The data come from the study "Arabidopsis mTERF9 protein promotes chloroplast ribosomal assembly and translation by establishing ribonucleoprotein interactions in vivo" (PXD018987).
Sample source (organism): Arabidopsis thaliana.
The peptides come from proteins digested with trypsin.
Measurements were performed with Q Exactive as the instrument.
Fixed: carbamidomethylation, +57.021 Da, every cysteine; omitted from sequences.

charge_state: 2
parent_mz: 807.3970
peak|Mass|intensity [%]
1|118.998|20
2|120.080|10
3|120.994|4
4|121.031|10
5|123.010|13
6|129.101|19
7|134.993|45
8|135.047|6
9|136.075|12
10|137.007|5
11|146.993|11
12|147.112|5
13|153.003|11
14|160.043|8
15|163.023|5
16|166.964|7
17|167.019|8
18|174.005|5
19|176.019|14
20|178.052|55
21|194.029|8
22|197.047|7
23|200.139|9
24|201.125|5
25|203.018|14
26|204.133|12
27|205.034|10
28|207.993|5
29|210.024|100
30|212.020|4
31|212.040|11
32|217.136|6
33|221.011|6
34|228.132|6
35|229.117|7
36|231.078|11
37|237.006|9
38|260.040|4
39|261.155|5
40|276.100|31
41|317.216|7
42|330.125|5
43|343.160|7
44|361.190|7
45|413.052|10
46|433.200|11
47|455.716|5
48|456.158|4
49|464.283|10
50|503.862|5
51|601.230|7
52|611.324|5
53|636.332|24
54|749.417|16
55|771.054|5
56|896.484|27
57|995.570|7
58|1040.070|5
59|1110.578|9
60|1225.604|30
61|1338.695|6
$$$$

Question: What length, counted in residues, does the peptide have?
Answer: Residue count: 15.

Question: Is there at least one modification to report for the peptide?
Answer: Modifications to report: none.

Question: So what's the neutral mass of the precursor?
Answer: Neutral mass: 1612.779 Da; formula: (m/z − 1.00728) × 2.

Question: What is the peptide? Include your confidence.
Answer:
* SGMIDDVFIGDFLGK - 0.99

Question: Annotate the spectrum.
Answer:
m/z 120.080: imm(F)
m/z 129.101: y1-H2O
m/z 147.112: y1
m/z 204.133: y2
m/z 276.100: b3
m/z 317.216: y3
m/z 464.283: y4
m/z 601.230: b6-H2O
m/z 636.332: y6
m/z 749.417: y7
m/z 896.484: y8
m/z 1110.578: y10
m/z 1225.604: y11
m/z 1338.695: y12

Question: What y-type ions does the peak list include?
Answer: y1, y2, y3, y4, y6, y7, y8, y10, y11 and y12.